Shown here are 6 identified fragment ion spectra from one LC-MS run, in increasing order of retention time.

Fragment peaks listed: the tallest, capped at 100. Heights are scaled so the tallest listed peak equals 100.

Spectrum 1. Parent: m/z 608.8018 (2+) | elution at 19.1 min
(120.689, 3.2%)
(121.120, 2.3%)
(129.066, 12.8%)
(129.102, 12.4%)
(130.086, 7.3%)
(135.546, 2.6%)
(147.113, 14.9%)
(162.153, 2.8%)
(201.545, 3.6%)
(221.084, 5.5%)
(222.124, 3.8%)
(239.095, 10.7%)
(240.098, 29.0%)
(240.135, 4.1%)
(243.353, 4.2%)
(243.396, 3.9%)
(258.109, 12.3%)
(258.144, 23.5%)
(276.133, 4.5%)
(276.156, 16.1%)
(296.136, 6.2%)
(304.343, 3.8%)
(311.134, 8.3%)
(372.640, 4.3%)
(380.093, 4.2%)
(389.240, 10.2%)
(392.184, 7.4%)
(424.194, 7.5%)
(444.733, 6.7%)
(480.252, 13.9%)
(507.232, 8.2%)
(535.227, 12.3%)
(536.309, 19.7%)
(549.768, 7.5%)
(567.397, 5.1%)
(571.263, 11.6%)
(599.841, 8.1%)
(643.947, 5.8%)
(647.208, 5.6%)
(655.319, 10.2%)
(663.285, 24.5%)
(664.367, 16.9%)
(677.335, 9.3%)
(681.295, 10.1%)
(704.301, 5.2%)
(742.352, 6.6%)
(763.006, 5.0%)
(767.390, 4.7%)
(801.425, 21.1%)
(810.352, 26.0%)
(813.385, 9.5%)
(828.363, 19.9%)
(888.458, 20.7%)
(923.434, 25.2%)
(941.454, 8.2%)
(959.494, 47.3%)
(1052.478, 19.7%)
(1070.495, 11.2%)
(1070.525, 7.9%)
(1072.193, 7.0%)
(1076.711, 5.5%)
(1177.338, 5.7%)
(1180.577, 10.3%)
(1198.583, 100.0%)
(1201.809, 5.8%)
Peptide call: EQASHQFIEK - very strong, 99%
Bond coverage: 8 of 9
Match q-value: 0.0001
Organism: Staphylococcus aureus
Marked peaks:
| m/z | ion |
|---|---|
| 129.102 | y1-18 |
| 130.086 | y1-17 |
| 147.113 | y1 |
| 240.098 | b2-18 |
| 258.109 | b2 |
| 258.144 | y2-18 |
| 276.133 | internal QF |
| 276.156 | y2 |
| 296.136 | internal ASH |
| 311.134 | b3-18 |
| 389.240 | y3 |
| 424.194 | internal QASH |
| 444.733 | y7^2 |
| 480.252 | y8^2 |
| 535.227 | b5-18 |
| 536.309 | y4 |
| 663.285 | b6-18 |
| 664.367 | y5 |
| 681.295 | b6 |
| 801.425 | y6 |
| 810.352 | b7-18 |
| 828.363 | b7 |
| 888.458 | y7 |
| 923.434 | b8-18 |
| 941.454 | b8 |
| 959.494 | y8 |
| 1052.478 | b9-18 |
| 1070.495 | b9 |
| 1070.525 | y9-17 |

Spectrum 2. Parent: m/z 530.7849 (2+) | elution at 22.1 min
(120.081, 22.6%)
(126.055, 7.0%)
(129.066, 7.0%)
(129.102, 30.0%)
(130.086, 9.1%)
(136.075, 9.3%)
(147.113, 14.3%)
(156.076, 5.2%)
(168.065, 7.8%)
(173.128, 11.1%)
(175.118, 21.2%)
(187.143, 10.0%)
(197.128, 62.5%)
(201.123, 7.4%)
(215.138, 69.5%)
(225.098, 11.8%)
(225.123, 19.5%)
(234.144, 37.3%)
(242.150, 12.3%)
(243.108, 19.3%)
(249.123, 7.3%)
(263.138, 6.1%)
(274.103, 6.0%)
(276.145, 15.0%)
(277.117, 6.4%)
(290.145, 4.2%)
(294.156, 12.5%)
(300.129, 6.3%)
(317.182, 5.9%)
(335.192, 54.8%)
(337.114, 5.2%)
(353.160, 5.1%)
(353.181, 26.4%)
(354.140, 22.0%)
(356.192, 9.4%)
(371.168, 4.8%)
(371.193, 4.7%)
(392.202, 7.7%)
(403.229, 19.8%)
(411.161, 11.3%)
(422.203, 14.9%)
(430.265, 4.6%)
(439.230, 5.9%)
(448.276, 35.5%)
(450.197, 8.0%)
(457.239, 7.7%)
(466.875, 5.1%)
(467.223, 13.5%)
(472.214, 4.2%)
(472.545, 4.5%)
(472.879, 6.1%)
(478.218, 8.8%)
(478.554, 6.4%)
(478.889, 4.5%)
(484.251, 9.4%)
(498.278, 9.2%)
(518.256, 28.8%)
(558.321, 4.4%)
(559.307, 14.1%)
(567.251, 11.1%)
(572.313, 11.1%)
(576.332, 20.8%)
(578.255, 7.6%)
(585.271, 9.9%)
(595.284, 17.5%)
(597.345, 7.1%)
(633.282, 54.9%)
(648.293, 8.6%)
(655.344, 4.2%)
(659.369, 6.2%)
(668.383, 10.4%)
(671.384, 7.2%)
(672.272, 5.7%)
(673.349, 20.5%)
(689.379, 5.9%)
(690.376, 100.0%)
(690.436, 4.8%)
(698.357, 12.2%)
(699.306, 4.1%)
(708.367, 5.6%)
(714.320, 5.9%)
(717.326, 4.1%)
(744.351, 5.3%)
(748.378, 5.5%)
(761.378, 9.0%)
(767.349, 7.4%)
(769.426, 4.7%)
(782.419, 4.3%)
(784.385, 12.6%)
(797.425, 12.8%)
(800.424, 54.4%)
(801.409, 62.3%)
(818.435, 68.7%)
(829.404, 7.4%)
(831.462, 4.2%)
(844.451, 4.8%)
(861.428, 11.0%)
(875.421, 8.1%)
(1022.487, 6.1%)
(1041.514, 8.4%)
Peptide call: ELQNQLTSK - very strong, 99%
Bond coverage: 7 of 8
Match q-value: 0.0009
Organism: Staphylococcus aureus
Marked peaks:
| m/z | ion |
|---|---|
| 129.102 | y1-18 |
| 130.086 | y1-17 |
| 147.113 | y1 |
| 215.138 | a2 |
| 225.123 | b2-18 |
| 234.144 | y2 |
| 242.150 | internal LQ |
| 243.108 | internal QN |
| 317.182 | y3-18 |
| 335.192 | y3 |
| 353.181 | b3-18 |
| 356.192 | internal LQN |
| 371.168 | internal QNQ |
| 371.193 | b3 |
| 430.265 | y4-18 |
| 448.276 | y4 |
| 457.239 | internal NQLT |
| 467.223 | b4-18 |
| 484.251 | internal LQNQ |
| 558.321 | y5-18 |
| 559.307 | y5-17 |
| 576.332 | y5 |
| 595.284 | b5-18 |
| 673.349 | y6-17 |
| 690.376 | y6 |
| 708.367 | b6-18 |
| 800.424 | y7-18 |
| 801.409 | y7-17 |
| 818.435 | y7 |
Likely also present: GVHSADFNKDDIDR, charge 3, m/z 530.25; its peaks: y1 175.118, y2 290.145, b3 294.156, y3 403.229, y4 518.256, b6 567.251, y5 633.282, b7 714.320, y6 761.378, y7 875.421, y8 1022.487

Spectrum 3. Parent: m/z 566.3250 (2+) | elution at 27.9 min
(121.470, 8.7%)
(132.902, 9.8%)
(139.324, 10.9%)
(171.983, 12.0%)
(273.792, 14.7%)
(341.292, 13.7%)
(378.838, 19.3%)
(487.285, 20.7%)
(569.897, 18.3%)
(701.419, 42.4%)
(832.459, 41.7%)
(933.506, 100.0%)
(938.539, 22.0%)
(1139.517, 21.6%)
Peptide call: VVTMTIKPDK - strong, 90%
Bond coverage: 4 of 9
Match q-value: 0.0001
Organism: Staphylococcus aureus
Marked peaks:
| m/z | ion |
|---|---|
| 487.285 | y4 |
| 701.419 | y6 |
| 832.459 | y7 |
| 933.506 | y8 |

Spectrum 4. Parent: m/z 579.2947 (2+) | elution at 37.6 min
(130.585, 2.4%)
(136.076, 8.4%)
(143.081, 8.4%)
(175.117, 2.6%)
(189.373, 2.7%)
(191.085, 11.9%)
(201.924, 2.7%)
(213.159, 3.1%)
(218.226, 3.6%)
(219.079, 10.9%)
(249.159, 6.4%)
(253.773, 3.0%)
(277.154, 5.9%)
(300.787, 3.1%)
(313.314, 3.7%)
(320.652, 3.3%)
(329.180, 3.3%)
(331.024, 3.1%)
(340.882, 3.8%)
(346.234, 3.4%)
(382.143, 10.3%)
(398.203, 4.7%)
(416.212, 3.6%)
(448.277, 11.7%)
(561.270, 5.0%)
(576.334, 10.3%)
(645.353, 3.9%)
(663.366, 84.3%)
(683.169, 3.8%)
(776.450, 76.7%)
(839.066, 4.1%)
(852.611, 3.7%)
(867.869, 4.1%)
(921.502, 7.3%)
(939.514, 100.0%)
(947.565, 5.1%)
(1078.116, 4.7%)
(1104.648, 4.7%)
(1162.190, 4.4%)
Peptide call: SMYLSQSITK - very strong, 99%
Bond coverage: 5 of 9
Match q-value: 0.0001
Marked peaks:
| m/z | ion |
|---|---|
| 136.076 | imm(Y) |
| 191.085 | a2 |
| 219.079 | b2 |
| 249.159 | internal YL-28 |
| 277.154 | internal YL |
| 329.180 | internal LSQ |
| 382.143 | b3 |
| 416.212 | internal LSQS |
| 448.277 | y4 |
| 576.334 | y5 |
| 645.353 | y6-18 |
| 663.366 | y6 |
| 776.450 | y7 |
| 921.502 | y8-18 |
| 939.514 | y8 |

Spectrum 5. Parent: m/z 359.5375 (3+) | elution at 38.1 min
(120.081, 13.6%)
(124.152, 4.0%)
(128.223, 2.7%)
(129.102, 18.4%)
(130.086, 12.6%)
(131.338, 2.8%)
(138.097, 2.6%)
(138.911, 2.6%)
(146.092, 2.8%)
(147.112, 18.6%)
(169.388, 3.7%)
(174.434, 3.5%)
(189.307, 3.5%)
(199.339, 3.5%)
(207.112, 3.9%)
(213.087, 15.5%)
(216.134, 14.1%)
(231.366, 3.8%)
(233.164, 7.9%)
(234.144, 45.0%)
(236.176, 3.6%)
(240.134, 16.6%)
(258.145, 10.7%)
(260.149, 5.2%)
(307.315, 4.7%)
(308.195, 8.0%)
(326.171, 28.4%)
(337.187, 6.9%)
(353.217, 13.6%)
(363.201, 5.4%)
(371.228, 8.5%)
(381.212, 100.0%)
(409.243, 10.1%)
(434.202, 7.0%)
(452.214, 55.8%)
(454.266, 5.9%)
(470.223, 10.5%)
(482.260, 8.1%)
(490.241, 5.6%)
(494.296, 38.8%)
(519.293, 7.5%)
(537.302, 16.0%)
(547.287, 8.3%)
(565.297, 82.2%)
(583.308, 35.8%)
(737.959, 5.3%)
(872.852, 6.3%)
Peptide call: EKPDLLFSK - very strong, 99%
Bond coverage: 6 of 8
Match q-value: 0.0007
Organism: Staphylococcus aureus
Marked peaks:
| m/z | ion |
|---|---|
| 120.081 | imm(F) |
| 129.102 | y1-18 |
| 130.086 | y1-17 |
| 147.112 | y1 |
| 213.087 | internal PD |
| 216.134 | y2-18 |
| 234.144 | y2 |
| 240.134 | b2-18 |
| 258.145 | b2 |
| 326.171 | internal PDL |
| 337.187 | b3-18 |
| 363.201 | y3-18 |
| 381.212 | y3 |
| 452.214 | b4-18 |
| 454.266 | internal KPDL |
| 470.223 | b4 |
| 494.296 | y4 |
| 565.297 | b5-18 |
| 583.308 | b5 |

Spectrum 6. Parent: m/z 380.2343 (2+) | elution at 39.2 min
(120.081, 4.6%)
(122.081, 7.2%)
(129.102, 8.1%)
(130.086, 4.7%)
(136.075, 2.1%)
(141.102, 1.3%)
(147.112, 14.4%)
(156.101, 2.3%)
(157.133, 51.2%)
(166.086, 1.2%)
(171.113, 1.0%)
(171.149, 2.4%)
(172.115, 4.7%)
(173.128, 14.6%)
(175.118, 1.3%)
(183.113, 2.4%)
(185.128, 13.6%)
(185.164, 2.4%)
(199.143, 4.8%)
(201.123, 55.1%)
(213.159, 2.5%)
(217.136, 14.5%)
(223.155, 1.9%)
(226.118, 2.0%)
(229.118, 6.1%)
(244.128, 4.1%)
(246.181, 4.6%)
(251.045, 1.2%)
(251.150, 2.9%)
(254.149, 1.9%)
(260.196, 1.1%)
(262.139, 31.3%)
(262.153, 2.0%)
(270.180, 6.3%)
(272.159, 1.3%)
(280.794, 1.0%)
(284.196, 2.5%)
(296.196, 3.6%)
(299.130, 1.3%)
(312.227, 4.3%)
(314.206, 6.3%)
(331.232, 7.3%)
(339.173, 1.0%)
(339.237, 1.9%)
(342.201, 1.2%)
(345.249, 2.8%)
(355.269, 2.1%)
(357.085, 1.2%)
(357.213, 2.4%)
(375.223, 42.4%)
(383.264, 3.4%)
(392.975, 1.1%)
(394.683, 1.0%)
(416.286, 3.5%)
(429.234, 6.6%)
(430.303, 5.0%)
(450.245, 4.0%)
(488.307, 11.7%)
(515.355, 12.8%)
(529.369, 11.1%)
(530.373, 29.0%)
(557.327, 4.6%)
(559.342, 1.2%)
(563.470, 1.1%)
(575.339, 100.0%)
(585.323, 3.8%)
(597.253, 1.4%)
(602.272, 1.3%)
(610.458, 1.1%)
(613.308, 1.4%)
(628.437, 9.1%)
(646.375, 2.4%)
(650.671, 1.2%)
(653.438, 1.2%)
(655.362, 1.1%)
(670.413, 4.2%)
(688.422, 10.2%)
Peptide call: ALSILDK - very strong, 98%
Bond coverage: 6 of 6
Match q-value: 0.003
Marked peaks:
| m/z | ion |
|---|---|
| 129.102 | y1-18 |
| 130.086 | y1-17 |
| 147.112 | y1 |
| 157.133 | a2 |
| 173.128 | internal LS-28 |
| 183.113 | internal LS-18 |
| 185.128 | b2 |
| 201.123 | internal LS |
| 229.118 | internal LD |
| 244.128 | y2-18 |
| 254.149 | b3-18 |
| 262.139 | y2 |
| 272.159 | b3 |
| 296.196 | internal LSI-18 |
| 314.206 | internal LSI |
| 342.201 | internal ILD |
| 357.213 | y3-18 |
| 375.223 | y3 |
| 429.234 | internal SILD |
| 488.307 | y4 |
| 557.327 | y5-18 |
| 575.339 | y5 |
| 670.413 | y6-18 |
| 688.422 | y6 |
Likely also present: MLVAVVK, charge 2, m/z 380.24; its peaks: y2 246.181, y3 345.249, y4 416.286, y5 515.355, y6 628.437

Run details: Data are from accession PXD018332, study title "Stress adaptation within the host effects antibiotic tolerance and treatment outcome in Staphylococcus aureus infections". This sample is of Staphylococcus aureus origin. Conditions of this sample: extract: insoluble protein fraction, trypsin digest. Enzyme used for proteolysis: trypsin. MS instrument: Q Exactive.